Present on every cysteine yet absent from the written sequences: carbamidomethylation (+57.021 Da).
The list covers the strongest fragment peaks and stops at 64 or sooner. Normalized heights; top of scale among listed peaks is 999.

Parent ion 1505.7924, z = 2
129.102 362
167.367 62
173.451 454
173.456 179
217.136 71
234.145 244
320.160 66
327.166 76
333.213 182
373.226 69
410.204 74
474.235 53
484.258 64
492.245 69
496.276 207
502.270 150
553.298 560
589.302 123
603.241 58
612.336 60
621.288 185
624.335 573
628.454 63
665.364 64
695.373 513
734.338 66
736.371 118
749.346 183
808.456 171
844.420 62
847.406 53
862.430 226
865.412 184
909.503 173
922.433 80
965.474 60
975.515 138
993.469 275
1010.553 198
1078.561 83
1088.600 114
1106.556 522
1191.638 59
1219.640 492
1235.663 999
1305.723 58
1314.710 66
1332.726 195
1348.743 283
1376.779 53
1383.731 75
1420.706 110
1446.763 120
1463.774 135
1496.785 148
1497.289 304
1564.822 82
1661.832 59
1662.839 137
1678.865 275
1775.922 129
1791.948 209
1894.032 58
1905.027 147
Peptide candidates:
1) MIKESFEGALLLNTDLPQTTLAAGYVSK [99%]
Theoretical neutral mass: 3009.5733 Da | Precursor mass error: -1.0 ppm | Bond coverage: 24 of 27 | Measured neutral mass: 3009.570 Da | Stretches of unproven order: M1-I2, P17-Q18, S27-K28
Annotated peaks: {"234.15": "y2 +SK", "333.21": "y3 +V", "496.28": "y4 +Y", "553.30": "y5 +G", "624.34": "y6 +A", "695.37": "y7 +A", "808.46": "y8 +L", "909.50": "y9 +T", "1010.55": "y10 +T", "1235.66": "y12 +PQ", "1348.74": "y13 +L", "1463.77": "y14 +D", "1564.82": "y15 +T", "1678.87": "y16 +N", "1791.95": "y17 +L", "1905.03": "y18 +L", "1383.73": "y26++", "373.23": "b3 +MIK", "502.27": "b4 +E", "589.30": "b5 +S", "736.37": "b6 +F", "865.41": "b7 +E", "922.43": "b8 +G", "993.47": "b9 +A", "1106.56": "b10 +L", "1219.64": "b11 +L", "1332.73": "b12 +L", "1446.76": "b13 +N", "1662.84": "b15 +TD", "1775.92": "b16 +L", "129.10": "y1-H2O", "1661.83": "y16-NH3", "484.26": "b4-H2O", "847.41": "b7-H2O", "1314.71": "b12-H2O", "217.14": "a2", "965.47": "a9", "1078.56": "a10", "1191.64": "a11", "1496.79": "prec-H2O++", "1497.29": "prec-NH3++", "320.16": "int(GYV)", "327.17": "int(PQT)", "492.25": "int(KESF)", "612.34": "int(PQTTLA)"}

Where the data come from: Organisms in this study: Sulfurospirillum multivorans and Sulfurospirillum cavolei NBRC 109482. Experimental condition: material: cells; extract: crude extract, short SDS gel cleanup. Enzyme: trypsin. The fragmentation method was HCD, and the measurements were made on Orbitrap Fusion.